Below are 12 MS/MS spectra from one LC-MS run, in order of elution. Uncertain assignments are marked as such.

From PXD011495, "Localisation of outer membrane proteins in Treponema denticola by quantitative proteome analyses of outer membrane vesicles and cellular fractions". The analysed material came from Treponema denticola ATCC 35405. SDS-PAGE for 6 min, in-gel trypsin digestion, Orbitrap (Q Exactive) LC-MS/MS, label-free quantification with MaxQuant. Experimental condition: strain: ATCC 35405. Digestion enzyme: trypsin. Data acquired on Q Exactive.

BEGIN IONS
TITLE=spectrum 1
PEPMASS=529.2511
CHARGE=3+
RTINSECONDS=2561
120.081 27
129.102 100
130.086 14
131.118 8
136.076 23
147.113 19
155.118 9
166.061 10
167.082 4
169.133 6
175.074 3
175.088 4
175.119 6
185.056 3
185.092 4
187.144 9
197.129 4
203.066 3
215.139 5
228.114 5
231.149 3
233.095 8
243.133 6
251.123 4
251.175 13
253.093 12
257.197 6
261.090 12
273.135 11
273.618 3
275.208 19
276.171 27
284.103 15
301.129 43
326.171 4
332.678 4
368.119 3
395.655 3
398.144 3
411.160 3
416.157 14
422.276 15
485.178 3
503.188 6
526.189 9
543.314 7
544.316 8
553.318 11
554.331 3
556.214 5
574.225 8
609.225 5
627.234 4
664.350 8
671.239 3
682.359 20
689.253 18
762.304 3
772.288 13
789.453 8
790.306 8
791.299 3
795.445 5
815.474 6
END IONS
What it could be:
1. YHDSADTIEMFKK with an M+1 precursor: high, 99%
Labelled peaks: y1-H2O (129.102); b2 (301.129); int. FK (276.171); imm F (120.081); imm Y (136.076); y5 (682.359); y2 (275.208); y1 (147.113); b6 (689.253); y3 (422.276); b3 (416.157); y1-NH3 (130.086); b7-H2O (772.288); int. EM (261.090); int. HD (253.093); a2 (273.135); y4 (553.318); int. TI-CO (187.144); b7 (790.306); int. EM-CO (233.095); b5 (574.225); y5-H2O (664.350); b4 (503.188); int. IE (243.133); y2-H2O (257.197); b5-H2O (556.214); int. TI (215.139); y6 (795.445); int. TI-H2O (197.129); y5-H2O++ (332.678); a7 (762.304); int. HDSA (411.160); int. DS-H2O (185.056); b3-H2O (398.144); b6-H2O (671.239); b4-H2O (485.178); int. DS (203.066); b7++ (395.655)

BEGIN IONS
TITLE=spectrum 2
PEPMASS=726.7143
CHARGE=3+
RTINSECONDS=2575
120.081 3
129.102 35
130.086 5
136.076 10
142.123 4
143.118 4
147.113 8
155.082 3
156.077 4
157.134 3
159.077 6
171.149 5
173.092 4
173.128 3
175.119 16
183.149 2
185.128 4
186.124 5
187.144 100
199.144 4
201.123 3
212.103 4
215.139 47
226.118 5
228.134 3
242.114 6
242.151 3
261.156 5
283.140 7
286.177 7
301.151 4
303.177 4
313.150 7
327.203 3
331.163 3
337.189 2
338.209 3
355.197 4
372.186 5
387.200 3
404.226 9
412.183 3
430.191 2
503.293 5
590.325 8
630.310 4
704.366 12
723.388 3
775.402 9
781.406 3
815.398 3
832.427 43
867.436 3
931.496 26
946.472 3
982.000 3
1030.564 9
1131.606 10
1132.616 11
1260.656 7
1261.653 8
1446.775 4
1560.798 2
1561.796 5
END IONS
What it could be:
1. TLASATADGKETVVGANSVTQR with an M+2 precursor: high, 99%
Labelled peaks: a2 (187.144); b2 (215.139); y8 (832.427); y9 (931.496); y1 (175.119); y6 (704.366); y11 isotope (1132.616); y11 (1131.606); y7 (775.402); y10 (1030.564); y3 (404.226); y5 (590.325); y12 isotope (1261.653); b3 (286.177); y12 (1260.656); int. AS (159.077); int. ADGK (372.186); int. VV-CO (171.149); y15 isotope (1561.796); int. GK (186.124); y4 (503.293); int. VV (199.144); y2 (303.177); b4-H2O (355.197); int. DGK (301.151); int. LA (185.128); int. AT (173.092); int. VGA (228.134); y14++ (723.388); int. TV-CO (173.128); y3-NH3 (387.200); int. AT-H2O (155.082); y8-NH3 (815.398); int. VVGA (327.203); int. TV (201.123); int. ASAT (331.163); int. LA-CO (157.134); y15 (1560.798); int. DGKE (430.191)

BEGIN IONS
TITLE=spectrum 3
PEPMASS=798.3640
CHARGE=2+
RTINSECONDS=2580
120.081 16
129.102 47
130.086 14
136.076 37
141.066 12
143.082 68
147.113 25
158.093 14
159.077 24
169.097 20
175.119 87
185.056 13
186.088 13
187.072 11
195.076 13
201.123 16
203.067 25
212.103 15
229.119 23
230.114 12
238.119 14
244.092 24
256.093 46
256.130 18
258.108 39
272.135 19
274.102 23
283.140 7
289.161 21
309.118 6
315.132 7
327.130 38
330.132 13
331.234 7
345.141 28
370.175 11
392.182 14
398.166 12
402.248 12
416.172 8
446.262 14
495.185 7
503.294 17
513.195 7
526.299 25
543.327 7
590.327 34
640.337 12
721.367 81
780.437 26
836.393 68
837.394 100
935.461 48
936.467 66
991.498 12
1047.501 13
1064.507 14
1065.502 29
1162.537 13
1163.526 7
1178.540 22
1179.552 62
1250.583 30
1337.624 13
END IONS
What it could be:
1. AADSANEVDMSTINR with an M+2 precursor: fairly high, 95%
Labelled peaks: y7 isotope (837.394); y1 (175.119); y6 (721.367); y7 (836.393); b2 (143.082); y8 isotope (936.467); y10 isotope (1179.552); y8 (935.461); int. ADS-H2O (256.093); b3 (258.108); b4-H2O (327.130); y5 (590.327); y9 isotope (1065.502); b4 (345.141); int. DS (203.067); int. NE (244.092); int. SA (159.077); int. EV (229.119); int. ADS (274.102); y10 (1178.540); y2 (289.161); y2-NH3 (272.135); y4 (503.294); int. EV-CO (201.123); y9 (1064.507); y1-NH3 (158.093); int. AN (186.088); int. DS-H2O (185.056); y3 (402.248); int. SA-H2O (141.066); a3 (230.114); b5-H2O (398.166); int. AD (187.072); b6-NH3 (513.195); int. ANE (315.132)

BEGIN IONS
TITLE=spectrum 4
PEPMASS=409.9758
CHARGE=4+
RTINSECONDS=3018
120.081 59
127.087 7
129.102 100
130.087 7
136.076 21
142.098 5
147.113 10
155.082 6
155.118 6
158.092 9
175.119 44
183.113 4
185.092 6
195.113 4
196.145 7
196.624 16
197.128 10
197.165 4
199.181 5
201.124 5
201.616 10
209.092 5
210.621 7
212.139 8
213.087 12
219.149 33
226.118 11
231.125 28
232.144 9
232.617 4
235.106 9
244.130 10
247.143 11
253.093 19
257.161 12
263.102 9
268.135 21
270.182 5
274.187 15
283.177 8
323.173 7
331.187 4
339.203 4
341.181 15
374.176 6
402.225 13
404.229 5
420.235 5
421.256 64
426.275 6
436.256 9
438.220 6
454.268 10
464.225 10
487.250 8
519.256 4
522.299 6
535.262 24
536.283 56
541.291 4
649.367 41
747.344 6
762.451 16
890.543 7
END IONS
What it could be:
1. (+26)-AGKHDPDKIIDFVR: fairly high, 85%
Labelled peaks: y3 (421.256); imm F (120.081); y4 (536.283); y1 (175.119); y5 (649.367); int. FV-CO (219.149); b5 (535.262); b5++ (268.135); int. HD (253.093); y6 (762.451); y2 (274.187); int. PDK (341.181); b4-H2O (402.225); int. DP (213.087); y2-NH3 (257.161); int. FV (247.143); int. DK (244.130); int. PDKI (454.268); b4-H2O++ (201.616); int. DF-CO (235.106); y1-NH3 (158.092); int. DF (263.102); b3 (283.177); b4++ (210.621); a2 (127.087); y7 (890.543); b7 (747.344); int. DP-CO (185.092); b8++ (438.220); b2 (155.082); b7++ (374.176); y3-NH3 (404.229); b4 (420.235); y4-NH3 (519.256)

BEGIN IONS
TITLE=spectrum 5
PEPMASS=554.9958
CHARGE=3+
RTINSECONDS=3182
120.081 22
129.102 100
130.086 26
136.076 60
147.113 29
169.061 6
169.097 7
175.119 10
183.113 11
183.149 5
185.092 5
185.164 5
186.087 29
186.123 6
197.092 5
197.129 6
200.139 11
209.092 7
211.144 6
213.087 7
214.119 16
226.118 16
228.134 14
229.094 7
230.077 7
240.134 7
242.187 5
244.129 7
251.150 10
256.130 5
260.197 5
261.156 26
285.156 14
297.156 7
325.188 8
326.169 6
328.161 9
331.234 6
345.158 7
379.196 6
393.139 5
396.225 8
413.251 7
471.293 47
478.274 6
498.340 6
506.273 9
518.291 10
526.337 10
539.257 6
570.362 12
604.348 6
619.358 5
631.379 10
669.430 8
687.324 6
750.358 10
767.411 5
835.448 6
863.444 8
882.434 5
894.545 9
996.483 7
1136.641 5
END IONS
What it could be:
1. KGQVIPGTLHLGSLNK with an M+1 precursor: high, 99%
Labelled peaks: y1-H2O (129.102); y1 (147.113); y1-NH3 (130.086); y2 (261.156); int. GQV (285.156); y6 (631.379); b5 (526.337); y5 (518.291); b9 (894.545); int. PGTLH (506.273); b4-NH3 (396.225); b2-NH3 (169.097); y2-NH3 (244.129); b4 (413.251); b3-NH3 (297.156); a5 (498.340); b2 (186.123); y11 (1136.641); int. PGTLHL (619.358); int. PGT (256.130)

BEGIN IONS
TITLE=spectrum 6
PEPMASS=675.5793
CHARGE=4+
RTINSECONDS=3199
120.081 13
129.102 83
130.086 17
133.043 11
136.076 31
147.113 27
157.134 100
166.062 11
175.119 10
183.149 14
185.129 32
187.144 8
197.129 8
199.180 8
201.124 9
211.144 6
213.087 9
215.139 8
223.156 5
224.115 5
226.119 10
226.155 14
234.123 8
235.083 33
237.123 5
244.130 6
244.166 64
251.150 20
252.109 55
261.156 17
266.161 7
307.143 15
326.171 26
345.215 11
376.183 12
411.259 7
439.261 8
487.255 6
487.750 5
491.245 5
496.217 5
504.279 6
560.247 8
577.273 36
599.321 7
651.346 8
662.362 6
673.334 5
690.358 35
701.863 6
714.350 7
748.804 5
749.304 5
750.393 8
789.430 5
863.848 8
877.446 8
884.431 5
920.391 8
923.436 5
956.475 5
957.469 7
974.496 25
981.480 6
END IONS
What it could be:
1. NHPIDIVSTYM(ox)GAHATPPEFKDNK with an M+1 precursor: medium, 70%
2. NHPIDIVSTYMGAH(ox)ATPPEFKDNK with an M+1 precursor: very low, 20%
The site of the modification is ambiguous.
Labelled peaks under the best match: y1-H2O (129.102); b2 (252.109); b5 (577.273); b6 (690.358); b2-NH3 (235.083); imm Y (136.076); y1 (147.113); int. PID (326.171); y8 (974.496); y1-NH3 (130.086); y2 (261.156); int. PI-CO (183.149); imm F (120.081); y3 (376.183); b5-NH3 (560.247); y7 (877.446); y5 (651.346); int. PPEFK (599.321); y8-NH3 (957.469); int. PPEFKD (714.350); a6 (662.362); y2-NH3 (244.130); y4 (504.279); int. PI (211.144); y4-NH3 (487.255); b6-NH3 (673.334); a2 (224.115); b7 (789.430); y8++ (487.750)

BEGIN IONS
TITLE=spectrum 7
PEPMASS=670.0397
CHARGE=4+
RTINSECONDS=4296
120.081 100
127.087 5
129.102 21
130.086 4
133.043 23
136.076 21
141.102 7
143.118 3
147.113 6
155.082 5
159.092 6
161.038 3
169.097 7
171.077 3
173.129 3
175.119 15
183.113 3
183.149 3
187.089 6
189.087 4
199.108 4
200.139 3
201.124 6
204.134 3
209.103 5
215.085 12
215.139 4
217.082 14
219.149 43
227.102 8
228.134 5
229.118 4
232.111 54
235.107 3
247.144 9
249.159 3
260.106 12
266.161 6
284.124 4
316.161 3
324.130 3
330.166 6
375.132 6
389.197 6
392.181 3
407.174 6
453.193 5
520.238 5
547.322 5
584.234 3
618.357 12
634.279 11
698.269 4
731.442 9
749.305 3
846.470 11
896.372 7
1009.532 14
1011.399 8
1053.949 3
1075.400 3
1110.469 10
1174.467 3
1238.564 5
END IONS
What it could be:
1. FVC(cam)VDGPEFDAHKVDFDNMMM(ox)R with an M+1 precursor: low, 45%
2. FVC(cam)VDGPEFDAHKVDFDNMM(ox)MR with an M+1 precursor: low, 40%
The site of the modification is ambiguous.
Labelled peaks under the best match: imm F (120.081); a2 (219.149); imm C(cam) (133.043); y1 (175.119); y5-CH4SO (634.279); y9-CH4SO (1110.469); b2 (247.144); y3++ (227.102); y8-CH4SO (1011.399); y7-CH4SO (896.372); y3-CH4SO (389.197); b3 (407.174); int. C(cam)VD (375.132); y3 (453.193); y10-CH4SO (1238.564); y4-CH4SO (520.238); int. GPE (284.124); y5 (698.269); int. DAH (324.130); y9 (1174.467); y8 (1075.400); y4 (584.234); y6-CH4SO (749.305)

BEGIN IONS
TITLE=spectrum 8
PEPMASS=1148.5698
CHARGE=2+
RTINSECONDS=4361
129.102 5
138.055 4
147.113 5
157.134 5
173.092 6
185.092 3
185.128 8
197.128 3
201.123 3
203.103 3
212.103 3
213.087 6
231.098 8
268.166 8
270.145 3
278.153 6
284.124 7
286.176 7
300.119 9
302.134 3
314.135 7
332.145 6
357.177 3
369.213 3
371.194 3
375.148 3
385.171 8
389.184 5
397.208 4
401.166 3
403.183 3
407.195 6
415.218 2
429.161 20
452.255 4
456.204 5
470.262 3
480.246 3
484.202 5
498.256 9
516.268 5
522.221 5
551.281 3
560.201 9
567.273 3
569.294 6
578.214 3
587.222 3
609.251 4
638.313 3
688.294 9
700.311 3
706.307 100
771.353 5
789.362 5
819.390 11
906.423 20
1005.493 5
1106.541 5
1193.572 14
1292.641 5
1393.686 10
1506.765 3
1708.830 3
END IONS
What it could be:
1. LATETASDITVSTVSLPSDEMK with an M+1 precursor: high, 99%
Labelled peaks: y6 (706.307); int. PSDE (429.161); y8 (906.423); y11 (1193.572); y7 (819.390); y13 (1393.686); b5-H2O (498.256); y6-H2O (688.294); int. PSDEM (560.201); int. PSD (300.119); b3-H2O (268.166); int. TE (231.098); b2 (185.128); int. TET-H2O (314.135); int. ATE-H2O (284.124); b3 (286.176); b6-H2O (569.294); y2 (278.153); int. TE-H2O (213.087); int. TET (332.145); int. AT (173.092); y3 (407.195); y1-H2O (129.102); y9 (1005.493); b8-H2O (771.353); y10 (1106.541); y3-H2O (389.184); y4 (522.221); b8 (789.362); y1 (147.113); y12 (1292.641); a2 (157.134); b5 (516.268); b4-H2O (397.208); y5 (609.251); int. ATET (403.183); y14 (1506.765); int. TASD (375.148); int. PS (185.092); y16 (1708.830); int. TE-CO (203.103); int. TV (201.123); int. ATE (302.134); y12-NH3++ (638.313); b4 (415.218)

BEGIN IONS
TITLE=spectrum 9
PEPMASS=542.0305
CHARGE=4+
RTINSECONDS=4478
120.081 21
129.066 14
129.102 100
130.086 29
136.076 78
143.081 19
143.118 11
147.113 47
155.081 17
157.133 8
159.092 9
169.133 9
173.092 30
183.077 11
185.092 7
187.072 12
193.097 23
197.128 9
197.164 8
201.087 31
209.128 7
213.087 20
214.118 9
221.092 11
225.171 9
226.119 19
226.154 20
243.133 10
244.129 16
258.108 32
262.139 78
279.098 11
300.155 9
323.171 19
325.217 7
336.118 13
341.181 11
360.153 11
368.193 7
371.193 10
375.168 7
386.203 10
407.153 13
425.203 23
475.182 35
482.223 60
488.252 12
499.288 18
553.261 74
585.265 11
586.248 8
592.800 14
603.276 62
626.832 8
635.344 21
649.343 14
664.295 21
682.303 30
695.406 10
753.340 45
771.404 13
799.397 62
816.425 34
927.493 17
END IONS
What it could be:
1. KPDFDPVKAGELLAEAGYDK with an M+2 precursor: high, 99%
Labelled peaks: y1-H2O (129.102); imm Y (136.076); y2 (262.139); y5 (553.261); b7 (799.397); b5 (603.276); y4 (482.223); y1 (147.113); y7 (753.340); int. PDFD (475.182); int. AGE (258.108); int. AE (201.087); int. AE-CO (173.092); y6 (682.303); y1-NH3 (130.086); y3 (425.203); int. GY-CO (193.097); y6-H2O (664.295); imm F (120.081); int. PD (213.087); b2 (226.154); b3-H2O (323.171); b8 (927.493); y2-H2O (244.129); b11++ (592.800); int. AG (129.066); b12++ (649.343); a7 (771.404); int. GYD (336.118); int. AGYD (407.153); b4 (488.252); int. GE (187.072); int. AE-H2O (183.077); b3 (341.181); int. YD (279.098); b5-H2O (585.265); int. GY (221.092); int. PDF (360.153); int. AGEL (371.193); int. KAGE (386.203); int. EL (243.133); int. PV-CO (169.133); int. GEL (300.155); int. PV (197.128); b5-NH3 (586.248); b2-NH3 (209.128); int. PD-CO (185.092)

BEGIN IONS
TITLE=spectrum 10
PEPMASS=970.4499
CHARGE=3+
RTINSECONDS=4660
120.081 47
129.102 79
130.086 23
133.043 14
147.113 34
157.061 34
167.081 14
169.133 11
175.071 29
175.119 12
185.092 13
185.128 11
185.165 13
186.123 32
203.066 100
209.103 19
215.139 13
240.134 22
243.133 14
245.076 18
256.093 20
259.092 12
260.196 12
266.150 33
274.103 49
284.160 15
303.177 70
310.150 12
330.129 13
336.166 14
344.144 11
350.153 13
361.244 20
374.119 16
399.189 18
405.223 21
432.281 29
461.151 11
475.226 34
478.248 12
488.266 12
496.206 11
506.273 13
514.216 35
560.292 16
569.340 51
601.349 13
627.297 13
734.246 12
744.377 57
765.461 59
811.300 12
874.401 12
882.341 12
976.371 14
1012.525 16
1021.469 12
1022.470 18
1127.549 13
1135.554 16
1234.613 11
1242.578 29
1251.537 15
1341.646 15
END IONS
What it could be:
1. SDASDEELEKFMALVDDSC(cam)PVHATIK with an M+2 precursor: high, 99%
Labelled peaks: b2 (203.066); y1-H2O (129.102); y7 (765.461); y5 (569.340); b3 (274.103); imm F (120.081); y1 (147.113); y4 (432.281); y11 (1242.578); a2 (175.071); y1-NH3 (130.086); int. PVHA (405.223); y3 (361.244); b3-H2O (256.093); y9 (1012.525); int. DEE (374.119); b11 (1251.537); y12 (1341.646); imm C(cam) (133.043); b9 (976.371); int. PVHAT (506.273); y10 (1127.549); int. VDD (330.129); int. FMA (350.153); y2 (260.196); b7 (734.246); int. KFMA (478.248); int. HAT (310.150); int. SDEE (461.151)

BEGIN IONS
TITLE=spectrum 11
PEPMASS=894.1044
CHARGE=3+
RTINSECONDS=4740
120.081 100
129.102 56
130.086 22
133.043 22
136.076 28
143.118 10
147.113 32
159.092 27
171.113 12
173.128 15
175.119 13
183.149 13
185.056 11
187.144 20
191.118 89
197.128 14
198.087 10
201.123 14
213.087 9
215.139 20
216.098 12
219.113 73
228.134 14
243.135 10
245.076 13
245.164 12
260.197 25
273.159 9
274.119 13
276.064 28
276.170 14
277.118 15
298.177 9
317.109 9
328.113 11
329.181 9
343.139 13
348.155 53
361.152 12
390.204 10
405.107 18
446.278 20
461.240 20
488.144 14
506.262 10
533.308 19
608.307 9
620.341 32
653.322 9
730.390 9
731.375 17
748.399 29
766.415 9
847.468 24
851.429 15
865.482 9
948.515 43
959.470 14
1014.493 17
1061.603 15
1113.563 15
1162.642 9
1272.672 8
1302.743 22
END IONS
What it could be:
1. AFELFKDYVC(cam)DETLTVQSSWLK with an M+1 precursor: high, 99%
Labelled peaks: imm F (120.081); a2 (191.118); b2 (219.113); y1-H2O (129.102); b3 (348.155); y8 (948.515); y1 (147.113); y5 (620.341); y6 (748.399); int. C(cam)D (276.064); imm Y (136.076); imm W (159.092); y2 (260.197); y7 (847.468); imm C(cam) (133.043); y1-NH3 (130.086); y3 (446.278); b4 (461.240); int. TL-CO (187.144); int. TL (215.139); y4 (533.308); int. C(cam)DE (405.107); b8 (1014.493); y6-NH3 (731.375); int. TV-CO (173.128); b7 (851.429); b9 (1113.563); y9 (1061.603); int. FE (277.118); int. TL-H2O (197.128); int. VQ (228.134); int. FK (276.170); int. TV (201.123); int. SW (274.119); int. SSW-H2O (343.139); int. DE (245.076); int. QS (216.098); int. SSW (361.152); int. EL (243.135); int. FEL (390.204); int. QS-H2O (198.087); int. KDYV (506.262); b5 (608.307); y6-H2O (730.390); y10 (1162.642); int. TVQ (329.181)

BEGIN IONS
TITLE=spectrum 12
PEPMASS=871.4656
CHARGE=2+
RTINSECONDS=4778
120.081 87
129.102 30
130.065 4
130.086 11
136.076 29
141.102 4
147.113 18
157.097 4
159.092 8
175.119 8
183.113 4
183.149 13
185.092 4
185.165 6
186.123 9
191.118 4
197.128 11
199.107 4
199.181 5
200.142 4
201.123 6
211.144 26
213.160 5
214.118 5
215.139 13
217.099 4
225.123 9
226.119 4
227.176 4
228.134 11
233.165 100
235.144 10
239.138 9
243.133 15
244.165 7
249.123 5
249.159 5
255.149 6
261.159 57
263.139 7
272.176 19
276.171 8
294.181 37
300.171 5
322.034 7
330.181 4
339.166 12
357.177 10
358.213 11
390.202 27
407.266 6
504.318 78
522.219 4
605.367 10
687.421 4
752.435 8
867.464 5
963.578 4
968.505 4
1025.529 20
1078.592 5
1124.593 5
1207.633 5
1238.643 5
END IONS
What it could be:
1. FIELNVGTDFTPLFK with an M+1 precursor: high, 99%
Labelled peaks: a2 (233.165); imm F (120.081); y4 (504.318); b2 (261.159); y2 (294.181); y1-H2O (129.102); b3 (390.202); int. PL (211.144); y9 (1025.529); y1 (147.113); int. IE (243.133); int. PL-CO (183.149); int. IE-CO (215.139); int. ELN-H2O (339.166); int. PLF (358.213); int. LN (228.134); y1-NH3 (130.086); y5 (605.367); int. ELN (357.177); int. IE-H2O (225.123); int. NV-CO (186.123); y6 (752.435); y2-H2O (276.171); y3 (407.266); y10 (1124.593); int. FT (249.123); int. NV (214.118); y11 (1238.643); y7 (867.464); int. VG (157.097); int. TP (199.107); y8 (968.505)